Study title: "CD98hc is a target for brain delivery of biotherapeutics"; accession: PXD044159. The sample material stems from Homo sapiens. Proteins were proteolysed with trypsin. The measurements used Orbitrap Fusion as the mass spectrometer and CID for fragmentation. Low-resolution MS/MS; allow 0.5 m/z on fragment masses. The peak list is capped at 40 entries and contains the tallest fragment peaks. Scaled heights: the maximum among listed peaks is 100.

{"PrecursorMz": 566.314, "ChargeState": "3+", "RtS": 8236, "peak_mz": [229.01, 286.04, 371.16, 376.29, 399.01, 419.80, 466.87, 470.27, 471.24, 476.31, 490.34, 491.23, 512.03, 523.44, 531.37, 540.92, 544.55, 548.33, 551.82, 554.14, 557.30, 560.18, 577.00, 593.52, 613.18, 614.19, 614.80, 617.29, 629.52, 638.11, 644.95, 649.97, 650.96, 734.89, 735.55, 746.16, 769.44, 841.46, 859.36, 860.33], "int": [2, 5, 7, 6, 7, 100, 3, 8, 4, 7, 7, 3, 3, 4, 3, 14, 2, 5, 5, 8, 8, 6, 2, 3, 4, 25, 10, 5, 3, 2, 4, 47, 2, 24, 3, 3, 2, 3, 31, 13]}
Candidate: DLGLAFEIPPHMK[TMT6plex]
Match probability: 99%
Chemical formula: C76[13C]4H126N17[15N]O20S
Matched intensity: 72%
Source protein: ATP-dependent RNA helicase DDX1 (DDX1, Q92499)
Protein's organism: Homo sapiens
Residues the ladder does not order: D1-L2, P9-M12
Peak identities: 419.80 is y5^2, 649.97 is y9^2, 859.36 is b8, 614.19 is y8^2, 734.89 is y11^2, 540.92 is y7^2, 860.33 is b8 isotope, 470.27 is b5, 476.31 is y6^2, 376.29 is y1, 617.29 is b6, 286.04 is b3, 229.01 is b2